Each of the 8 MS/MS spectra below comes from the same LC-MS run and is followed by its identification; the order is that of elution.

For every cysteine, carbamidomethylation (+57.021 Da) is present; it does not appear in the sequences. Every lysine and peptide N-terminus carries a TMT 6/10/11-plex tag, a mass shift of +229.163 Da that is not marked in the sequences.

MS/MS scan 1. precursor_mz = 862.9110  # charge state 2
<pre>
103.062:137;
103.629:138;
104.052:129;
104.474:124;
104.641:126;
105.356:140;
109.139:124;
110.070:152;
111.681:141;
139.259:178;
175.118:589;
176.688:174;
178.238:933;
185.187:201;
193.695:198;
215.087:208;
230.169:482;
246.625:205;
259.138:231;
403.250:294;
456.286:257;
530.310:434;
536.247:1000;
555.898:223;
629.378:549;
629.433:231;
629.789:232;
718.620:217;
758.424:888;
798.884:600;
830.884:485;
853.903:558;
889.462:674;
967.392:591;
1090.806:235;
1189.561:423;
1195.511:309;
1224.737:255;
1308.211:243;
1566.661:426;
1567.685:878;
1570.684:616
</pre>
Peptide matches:
* GGSVVEMQGDEMTR (0.90)
Precursor mass error: +0.1 ppm; Matched intensity: 47%; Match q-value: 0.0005; Source protein: Isocitrate dehydrogenase [NADP] (IDH1, A0ABI7YFB6); Residues whose order the peaks leave open: G1-V4, Q8-D10, E11-T13
Fragment matches: 104.052 = Imm-M | 175.118 = y1+ | 230.169 = whole tag | 259.138 = y2-NH3+ | 403.250 = a3+ | 530.310 = b4+ | 536.247 = y4+ | 629.378 = b5+ | 758.424 = b6+ | 853.903 = prec-H2O++ | 889.462 = b7+ | 967.392 = y8+ | 1189.561 = b10+ | 1195.511 = y10+

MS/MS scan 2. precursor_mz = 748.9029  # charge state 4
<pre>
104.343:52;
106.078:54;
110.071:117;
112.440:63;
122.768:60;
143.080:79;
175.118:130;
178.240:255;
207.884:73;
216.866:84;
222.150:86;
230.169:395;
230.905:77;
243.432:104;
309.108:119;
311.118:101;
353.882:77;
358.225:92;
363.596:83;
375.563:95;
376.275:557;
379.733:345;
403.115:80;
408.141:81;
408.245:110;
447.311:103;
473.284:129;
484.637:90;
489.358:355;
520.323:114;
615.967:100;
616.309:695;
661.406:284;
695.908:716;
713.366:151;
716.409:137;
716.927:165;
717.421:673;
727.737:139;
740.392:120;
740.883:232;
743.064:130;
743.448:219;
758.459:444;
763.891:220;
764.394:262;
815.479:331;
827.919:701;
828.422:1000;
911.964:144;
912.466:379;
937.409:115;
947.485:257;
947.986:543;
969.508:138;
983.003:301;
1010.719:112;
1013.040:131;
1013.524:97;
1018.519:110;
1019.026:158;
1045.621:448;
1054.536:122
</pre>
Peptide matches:
* QEEPPPGPPRPDQPAAAAAAGPGDLK (0.99)
Precursor mass error: +0.2 ppm; Matched intensity: 54%; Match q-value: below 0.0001; Source protein: Telomerase RNA component interacting RNase (TRIR, A0ABI8AL23); Residues whose order the peaks leave open: P5-D12, P14-A15, G23-D24
Fragment matches: 230.169 = whole tag | 358.225 = b1+ | 376.275 = y1+ | 379.733 = y5++ | 408.245 = y6++ | 489.358 = y2+ | 616.309 = b3+ | 661.406 = y4+ | 713.366 = b4+ | 758.459 = y5+ | 763.891 = b12++ | 764.394 = b12++ M+1 | 815.479 = y6+ | 827.919 = b13++ | 828.422 = b13++ M+1 | 911.964 = b15++ | 947.485 = b16++ | 947.986 = b16++ M+1 | 983.003 = b17++ | 1018.519 = b18++ | 1019.026 = b18++ M+1

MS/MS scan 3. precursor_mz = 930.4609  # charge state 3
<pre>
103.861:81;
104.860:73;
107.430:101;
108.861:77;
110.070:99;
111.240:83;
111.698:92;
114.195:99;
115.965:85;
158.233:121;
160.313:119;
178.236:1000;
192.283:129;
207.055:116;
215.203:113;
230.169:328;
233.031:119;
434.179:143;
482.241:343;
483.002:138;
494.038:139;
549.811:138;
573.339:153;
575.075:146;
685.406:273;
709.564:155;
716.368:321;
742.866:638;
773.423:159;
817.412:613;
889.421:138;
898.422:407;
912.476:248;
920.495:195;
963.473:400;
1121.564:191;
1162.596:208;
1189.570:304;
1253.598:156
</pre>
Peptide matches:
* TLEAEFNSPSPPTPEPGEGSCK (0.90)
Precursor mass error: -0.8 ppm; Matched intensity: 32%; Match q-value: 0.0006; Source protein: Shootin-1 (SHTN1, A0ABI7WWJ3); Residues whose order the peaks leave open: T1-E3, A4-E5, N7-S8, P9-S10, P11-T13, P14-E15, P16-K22
Fragment matches: 230.169 = whole tag | 482.241 = y7++ | 573.339 = b3+ | 742.866 = y12++ | 773.423 = b5+ | 920.495 = b6+ | 963.473 = y7+ | 1121.564 = b8+ | 1189.570 = y9+

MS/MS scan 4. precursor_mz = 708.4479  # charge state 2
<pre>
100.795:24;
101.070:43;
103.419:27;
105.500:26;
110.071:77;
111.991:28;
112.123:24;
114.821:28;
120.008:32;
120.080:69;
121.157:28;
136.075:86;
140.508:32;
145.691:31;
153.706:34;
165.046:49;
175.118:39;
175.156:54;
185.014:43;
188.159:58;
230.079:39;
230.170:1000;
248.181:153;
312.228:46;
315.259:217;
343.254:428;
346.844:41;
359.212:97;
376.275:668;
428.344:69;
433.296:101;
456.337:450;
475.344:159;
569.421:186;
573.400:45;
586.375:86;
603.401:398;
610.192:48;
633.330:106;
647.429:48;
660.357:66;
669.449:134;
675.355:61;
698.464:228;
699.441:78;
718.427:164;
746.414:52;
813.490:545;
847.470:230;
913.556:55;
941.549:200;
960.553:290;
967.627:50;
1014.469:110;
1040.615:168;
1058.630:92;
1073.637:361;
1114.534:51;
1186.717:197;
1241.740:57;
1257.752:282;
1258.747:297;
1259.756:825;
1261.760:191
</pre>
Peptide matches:
* LLLEDQVK (0.99)
Precursor mass error: +0.8 ppm; Matched intensity: 60%; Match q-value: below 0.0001; Residues whose order the peaks leave open: none
Fragment matches: 101.070 = Imm-Q | 230.170 = whole tag | 315.259 = a1+ | 343.254 = b1+ | 376.275 = y1+ | 428.344 = a2+ | 456.337 = b2+ | 475.344 = y2+ | 569.421 = b3+ | 586.375 = y3-NH3+ | 603.401 = y3+ | 698.464 = b4+ | 699.441 = prec-H2O++ | 718.427 = y4+ | 813.490 = b5+ | 847.470 = y5+ | 913.556 = a6+ | 941.549 = b6+ | 960.553 = y6+ | 1040.615 = b7+ | 1073.637 = y7+

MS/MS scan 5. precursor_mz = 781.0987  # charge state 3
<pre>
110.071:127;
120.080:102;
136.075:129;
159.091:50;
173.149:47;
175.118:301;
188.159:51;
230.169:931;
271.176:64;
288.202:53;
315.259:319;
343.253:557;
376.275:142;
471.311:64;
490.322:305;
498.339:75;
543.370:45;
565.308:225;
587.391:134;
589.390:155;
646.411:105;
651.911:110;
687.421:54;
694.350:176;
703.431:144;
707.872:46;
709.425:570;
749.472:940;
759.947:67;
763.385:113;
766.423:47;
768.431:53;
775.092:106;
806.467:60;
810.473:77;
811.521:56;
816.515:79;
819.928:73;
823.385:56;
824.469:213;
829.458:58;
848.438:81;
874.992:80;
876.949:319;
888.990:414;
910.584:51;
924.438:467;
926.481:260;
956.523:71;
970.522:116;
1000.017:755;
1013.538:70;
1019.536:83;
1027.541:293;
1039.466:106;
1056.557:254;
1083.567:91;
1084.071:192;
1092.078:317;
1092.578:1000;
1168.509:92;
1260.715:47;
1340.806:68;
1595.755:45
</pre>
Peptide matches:
* IFVGGIKEDTEEYNLR (0.99)
Precursor mass error: +0.5 ppm; Matched intensity: 65%; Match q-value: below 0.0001; Source protein: RRM domain-containing protein (HNRNPA3, A0ABI7ZHC8); Residues whose order the peaks leave open: none
Fragment matches: 120.080 = Imm-F | 136.075 = Imm-Y | 175.118 = y1+ | 230.169 = whole tag | 271.176 = y2-NH3+ | 288.202 = y2+ | 315.259 = a1+ | 343.253 = b1+ | 490.322 = b2+ | 565.308 = y4+ | 587.391 = b7++ | 589.390 = b3+ | 646.411 = b4+ | 651.911 = b8++ | 694.350 = y5+ | 703.431 = b5+ | 709.425 = b9++ | 759.947 = b10++ | 763.385 = y10++ | 775.092 = prec-H2O+++ | 816.515 = b6+ | 819.928 = y11++ | 823.385 = y6+ | 824.469 = b11++ | 848.438 = y12++ | 876.949 = y13++ | 888.990 = b12++ | 924.438 = y7+ | 926.481 = y14++ | 970.522 = b13++ | 1000.017 = y15++ | 1027.541 = b14++ | 1039.466 = y8+ | 1168.509 = y9+

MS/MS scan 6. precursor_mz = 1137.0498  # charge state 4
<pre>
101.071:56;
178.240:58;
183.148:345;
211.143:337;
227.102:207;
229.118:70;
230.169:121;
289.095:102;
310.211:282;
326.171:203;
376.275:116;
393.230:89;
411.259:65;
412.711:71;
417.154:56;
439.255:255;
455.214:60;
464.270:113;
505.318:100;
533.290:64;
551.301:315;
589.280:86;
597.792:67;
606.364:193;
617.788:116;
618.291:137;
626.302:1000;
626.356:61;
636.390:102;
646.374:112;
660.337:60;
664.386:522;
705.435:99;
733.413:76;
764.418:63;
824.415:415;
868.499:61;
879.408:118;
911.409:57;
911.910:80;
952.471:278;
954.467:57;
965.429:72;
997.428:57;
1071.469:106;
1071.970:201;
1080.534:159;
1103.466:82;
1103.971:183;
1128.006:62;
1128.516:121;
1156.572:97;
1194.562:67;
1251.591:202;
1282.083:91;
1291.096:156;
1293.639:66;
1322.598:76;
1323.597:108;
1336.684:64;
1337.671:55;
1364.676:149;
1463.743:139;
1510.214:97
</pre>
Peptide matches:
* YASICQQNGLVPIVEPEVLPDGDHDM[Oxidation]EHCQYVTEK (0.99)
Precursor mass error: -0.1 ppm; Matched intensity: 60%; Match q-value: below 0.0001; Source protein: Fructose-bisphosphate aldolase (ALDOB, A0ABI7WN22); Residues whose order the peaks leave open: P12-E15, P16-L19, P20-D21, G22-D23, H24-E27, C29-Q30
Fragment matches: 101.071 = Imm-Q | 230.169 = whole tag | 310.211 = LVP internal | 326.171 = VEP internal | 376.275 = y1+ | 393.230 = b1+ | 417.154 = CQQ internal | 439.255 = PIVE internal | 455.214 = VEPE internal | 464.270 = b2+ | 505.318 = y2+ | 533.290 = b3-H2O+ | 551.301 = b3+ | 606.364 = y3+ | 636.390 = a4+ | 646.374 = b4-H2O+ | 664.386 = b4+ | 705.435 = y4+ | 824.415 = b5+ | 868.499 = y5+ | 879.408 = y12-CH4SO++ | 911.409 = y12++ | 911.910 = y12++ M+1 | 952.471 = b6+ | 965.429 = y14-CH4SO++ | 997.428 = y14++ | 1071.469 = y16-CH4SO++ | 1071.970 = y16-CH4SO++ M+1 | 1080.534 = b7+ | 1103.466 = y16++ | 1103.971 = y16++ M+1 | 1156.572 = y7+ | 1194.562 = b8+ | 1251.591 = b9+ | 1293.639 = y8+ | 1322.598 = y20++ | 1336.684 = a10+ | 1364.676 = b10+ | 1463.743 = b11+

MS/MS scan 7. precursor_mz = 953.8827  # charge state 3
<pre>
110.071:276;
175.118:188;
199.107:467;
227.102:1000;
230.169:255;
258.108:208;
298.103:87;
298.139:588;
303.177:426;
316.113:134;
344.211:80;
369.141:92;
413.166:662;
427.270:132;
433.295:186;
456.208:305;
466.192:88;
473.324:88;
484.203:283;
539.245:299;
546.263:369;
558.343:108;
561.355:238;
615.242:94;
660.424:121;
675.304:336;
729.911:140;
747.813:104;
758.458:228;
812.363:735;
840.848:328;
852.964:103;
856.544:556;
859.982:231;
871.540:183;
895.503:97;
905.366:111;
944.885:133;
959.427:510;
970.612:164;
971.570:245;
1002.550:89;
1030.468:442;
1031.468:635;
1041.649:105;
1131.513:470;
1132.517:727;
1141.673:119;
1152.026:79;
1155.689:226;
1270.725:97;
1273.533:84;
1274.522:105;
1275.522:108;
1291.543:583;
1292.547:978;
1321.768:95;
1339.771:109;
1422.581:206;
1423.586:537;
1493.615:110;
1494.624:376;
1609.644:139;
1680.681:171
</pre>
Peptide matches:
* NITLSLVANPSHLEAVDPVVQGK (0.99)
Precursor mass error: -0.3 ppm; Matched intensity: 22%; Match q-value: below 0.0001; Source protein: oxoglutarate dehydrogenase (succinyl-transferring) (OGDHL, A0ABI7WQU9); Residues whose order the peaks leave open: I2-T3, L4-S5, P10-S11, H12-L13, P18-V19, G22-K23
Fragment matches: 110.071 = Imm-H | 230.169 = whole tag | 344.211 = b1+ | 433.295 = y2+ | 558.343 = b3+ | 561.355 = y3+ | 660.424 = y4+ | 729.911 = b12-H2O++ | 758.458 = b5+ | 856.544 = y6+ | 859.982 = b14++ | 871.540 = b6+ | 895.503 = b15++ | 970.612 = b7+ | 971.570 = y7+ | 1002.550 = b17++ | 1041.649 = b8+ | 1141.673 = y9+ | 1155.689 = b9+ | 1270.725 = y10+ | 1321.768 = b11-H2O+ | 1339.771 = b11+

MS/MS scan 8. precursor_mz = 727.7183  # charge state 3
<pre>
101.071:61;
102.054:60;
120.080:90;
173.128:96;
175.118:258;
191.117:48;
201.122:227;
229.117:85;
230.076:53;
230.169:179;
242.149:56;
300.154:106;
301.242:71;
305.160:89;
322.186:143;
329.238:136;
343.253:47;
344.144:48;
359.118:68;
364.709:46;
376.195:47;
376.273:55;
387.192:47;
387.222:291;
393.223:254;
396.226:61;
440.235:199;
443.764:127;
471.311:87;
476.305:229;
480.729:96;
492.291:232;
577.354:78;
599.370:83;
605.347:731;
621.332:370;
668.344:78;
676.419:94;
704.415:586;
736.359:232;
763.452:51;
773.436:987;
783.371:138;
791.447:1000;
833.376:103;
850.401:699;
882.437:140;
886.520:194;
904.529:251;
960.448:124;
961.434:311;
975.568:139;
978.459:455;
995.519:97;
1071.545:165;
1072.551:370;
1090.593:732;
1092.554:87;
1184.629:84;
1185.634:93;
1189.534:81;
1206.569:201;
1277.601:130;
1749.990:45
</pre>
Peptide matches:
* VFEVSLADLQNDEVAFR (0.99)
Precursor mass error: +0.7 ppm; Matched intensity: 81%; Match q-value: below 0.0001; Residues whose order the peaks leave open: none
Fragment matches: 101.071 = Imm-Q | 102.054 = Imm-E | 120.080 = Imm-F | 173.128 = SL-CO internal | 175.118 = y1+ | 201.122 = SL internal | 229.117 = EV internal | 230.076 = ND internal | 230.169 = whole tag | 242.149 = LQ internal | 300.154 = LAD internal | 301.242 = a1+ | 305.160 = y2-NH3+ | 322.186 = y2+ | 329.238 = b1+ | 344.144 = DEV internal | 359.118 = NDE internal | 376.195 = y3-NH3+ | 393.223 = y3+ | 476.305 = b2+ | 480.729 = y8-H2O++ | 492.291 = y4+ | 577.354 = a3+ | 605.347 = b3+ | 621.332 = y5+ | 676.419 = a4+ | 704.415 = b4+ | 736.359 = y6+ | 763.452 = a5+ | 773.436 = b5-H2O+ | 791.447 = b5+ | 833.376 = y7-NH3+ | 850.401 = y7+ | 886.520 = b6-H2O+ | 904.529 = b6+ | 960.448 = y8-H2O+ | 961.434 = y8-NH3+ | 975.568 = b7+ | 978.459 = y8+ | 1090.593 = b8+ | 1189.534 = y10-NH3+ | 1206.569 = y10+ | 1277.601 = y11+
Likely co-fragmented peptide: LQQELDDLLVDLDHQR, charge 3, m/z 727.06; its peaks: 440.235 = y3+ | 471.311 = b2+ | 599.370 = b3+ | 668.344 = y5+ | 783.371 = y6+ | 882.437 = y7+ | 995.519 = y8+ | 1071.545 = b7+ | 1184.629 = b8+

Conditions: Sampled organism(s): Felis catus. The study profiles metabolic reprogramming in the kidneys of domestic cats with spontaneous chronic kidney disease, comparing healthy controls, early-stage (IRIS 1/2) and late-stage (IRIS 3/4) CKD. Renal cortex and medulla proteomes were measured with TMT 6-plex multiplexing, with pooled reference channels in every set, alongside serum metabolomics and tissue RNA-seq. Sample details: material: kidney cortex. Proteins were cut into peptides with trypsin. Which instrument? Orbitrap Fusion Lumos.